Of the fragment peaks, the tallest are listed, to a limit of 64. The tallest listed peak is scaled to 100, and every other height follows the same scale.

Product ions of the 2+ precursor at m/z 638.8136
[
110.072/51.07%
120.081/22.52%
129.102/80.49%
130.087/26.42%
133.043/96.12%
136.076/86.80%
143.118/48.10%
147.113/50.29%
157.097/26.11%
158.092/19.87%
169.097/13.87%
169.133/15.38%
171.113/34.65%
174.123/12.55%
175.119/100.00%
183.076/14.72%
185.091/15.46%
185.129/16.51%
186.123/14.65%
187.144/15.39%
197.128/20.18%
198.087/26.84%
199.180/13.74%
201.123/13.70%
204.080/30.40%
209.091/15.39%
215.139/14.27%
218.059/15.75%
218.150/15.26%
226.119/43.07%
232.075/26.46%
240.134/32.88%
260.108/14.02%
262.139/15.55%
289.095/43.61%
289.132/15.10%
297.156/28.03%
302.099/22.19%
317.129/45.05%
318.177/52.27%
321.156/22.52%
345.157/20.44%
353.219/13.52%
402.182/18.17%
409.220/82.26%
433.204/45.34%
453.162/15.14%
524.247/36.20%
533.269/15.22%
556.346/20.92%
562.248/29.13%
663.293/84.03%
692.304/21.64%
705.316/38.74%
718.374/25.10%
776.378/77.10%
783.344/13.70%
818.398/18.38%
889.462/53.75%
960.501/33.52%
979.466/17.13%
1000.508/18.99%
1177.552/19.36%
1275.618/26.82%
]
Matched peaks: y1 +K at 147.113; y3 +GN at 318.177; y4 +D at 433.204; y5 +E at 562.248; y6 +T at 663.293; y7 +L at 776.378; y8 +L at 889.462; y9 +A at 960.501; y11 +GC(cam) at 1177.552; b2 +VG at 157.097; b3 +C(cam) at 317.129; y1-NH3 at 130.087; a2 at 129.102; a3 at 289.132; int. GC(cam)A at 289.095; int. EDG at 302.099; int. C(cam)AL at 345.157; int. GC(cam)AL at 402.182; Imm-C(cam) at 133.043
ID: VGC(cam)ALLTEDGNK (prob. 0.99)
Elemental formula: C52H89N15O20S
Error: -0.2 ppm
Cleavages seen: 10 of 11
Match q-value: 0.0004
Neutral mass: 1275.613 Da

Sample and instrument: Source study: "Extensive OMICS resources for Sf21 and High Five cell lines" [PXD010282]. Organisms in this study: Spodoptera frugiperda and Trichoplusia ni. Recorded for this sample: strain: Sf21; material: cells; extract: tryptic peptides, high pH reversed-phase prefractionated; method: MaxQuant Andromeda peak list, HCD FTMS. For digestion, trypsin was used. The peak lists were processed by MaxQuant, which moves fragments of known charge to their 1+ m/z.